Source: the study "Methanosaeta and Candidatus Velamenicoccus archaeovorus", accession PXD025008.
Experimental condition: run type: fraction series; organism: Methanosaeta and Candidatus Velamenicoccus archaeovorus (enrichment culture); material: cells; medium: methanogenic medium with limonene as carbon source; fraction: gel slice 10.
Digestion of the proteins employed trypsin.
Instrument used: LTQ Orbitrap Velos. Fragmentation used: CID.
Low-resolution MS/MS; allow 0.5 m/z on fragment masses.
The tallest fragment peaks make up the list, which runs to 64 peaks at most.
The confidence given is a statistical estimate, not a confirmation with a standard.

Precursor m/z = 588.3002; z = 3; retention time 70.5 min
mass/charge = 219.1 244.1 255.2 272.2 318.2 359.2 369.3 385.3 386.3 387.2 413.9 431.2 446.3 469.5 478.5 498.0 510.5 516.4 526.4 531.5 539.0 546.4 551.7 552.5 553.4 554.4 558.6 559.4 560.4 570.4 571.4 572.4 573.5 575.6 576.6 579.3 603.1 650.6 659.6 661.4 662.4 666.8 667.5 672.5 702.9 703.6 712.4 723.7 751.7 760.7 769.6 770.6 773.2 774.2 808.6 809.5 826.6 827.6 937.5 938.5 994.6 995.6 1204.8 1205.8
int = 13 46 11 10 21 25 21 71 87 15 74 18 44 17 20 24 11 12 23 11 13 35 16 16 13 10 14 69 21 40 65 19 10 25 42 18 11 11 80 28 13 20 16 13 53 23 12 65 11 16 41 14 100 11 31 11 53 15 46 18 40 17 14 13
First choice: AFVLDDFEGPIISDPK
Reliability: 99%
Modifications: none | Matched intensity: 67% | Cleavages seen: 12 of 15 | Measured neutral mass: 1761.879 Da
Fragment ions:
244.1 → y2 +PK
359.2 → y3 +D
446.3 → y4 +S
559.4 → y5 +I
672.5 → y6 +I
769.6 → y7 +P
385.3 → y7(2+)
826.6 → y8 +G
413.9 → y8(2+)
478.5 → y9(2+) +E
551.7 → y10(2+) +F
723.7 → y13(2+) +LDD
773.2 → y14(2+) +V
318.2 → b3 +AFV
431.2 → b4 +L
661.4 → b6 +DD
808.6 → b7 +F
937.5 → b8 +E
994.6 → b9 +G
498.0 → b9(2+)
1204.8 → b11 +PI
603.1 → b11(2+)
659.6 → b12(2+) +I
702.9 → b13(2+) +S
760.7 → b14(2+) +D
650.6 → b12-H2O(2+)
469.5 → b8(2+) or y9-H2O(2+)
546.4 → b5 or b10(2+)
560.4 → y5 M+1
662.4 → b6 M+1
770.6 → y7 M+1
809.5 → b7 M+1
827.6 → y8 M+1
938.5 → b8 M+1
995.6 → b9 M+1
1205.8 → b11 M+1